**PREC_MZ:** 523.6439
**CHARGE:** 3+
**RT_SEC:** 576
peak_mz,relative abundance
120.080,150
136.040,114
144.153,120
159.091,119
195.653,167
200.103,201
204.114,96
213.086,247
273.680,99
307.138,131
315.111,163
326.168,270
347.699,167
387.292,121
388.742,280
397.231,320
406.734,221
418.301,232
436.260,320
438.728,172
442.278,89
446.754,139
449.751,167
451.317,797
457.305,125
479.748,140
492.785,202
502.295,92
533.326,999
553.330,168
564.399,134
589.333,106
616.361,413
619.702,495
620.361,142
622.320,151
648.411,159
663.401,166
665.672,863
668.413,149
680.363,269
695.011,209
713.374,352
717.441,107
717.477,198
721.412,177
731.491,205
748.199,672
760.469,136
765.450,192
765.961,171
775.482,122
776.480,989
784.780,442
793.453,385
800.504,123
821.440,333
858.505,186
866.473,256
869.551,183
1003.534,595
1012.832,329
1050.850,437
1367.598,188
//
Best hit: [TMTpro]-LDM[Oxidation]IPDLK[TMTpro], probability 99%
Modifications: a TMTpro tag on the N-terminus, oxidation on M3 and a TMTpro tag on K8 | Chemical formula: C58[13C]14H123N11[15N]4O20S | Theoretical neutral mass: 1567.9141 Da | Error: -2.7 ppm | Explained intensity: 30% | Backbone bonds with an ion: 6 of 7 | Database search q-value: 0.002 | Source protein: Myoferlin (MYOF, Q9NZM1) | Observed mass: 1567.910 Da | Order not shown by the fragments: P5-D6
Peak annotations: {"533.326": "b2", "776.480": "y4", "451.317": "y1", "616.361": "b3-CH4SO", "793.453": "b4", "388.742": "y4²⁺", "326.168": "int(IPD)", "680.363": "b3", "418.301": "b1", "765.450": "a4", "564.399": "y2"}

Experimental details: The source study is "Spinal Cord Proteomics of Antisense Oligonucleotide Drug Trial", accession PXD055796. The sample is from Homo sapiens. Recorded for this sample: run type: fraction series; material: spinal cord tissue; extract: high-pH reversed-phase peptide fraction; fraction: 05. The digest was prepared with trypsin. The peptide ions were fragmented by HCD; the mass spectrometer was Orbitrap Astral.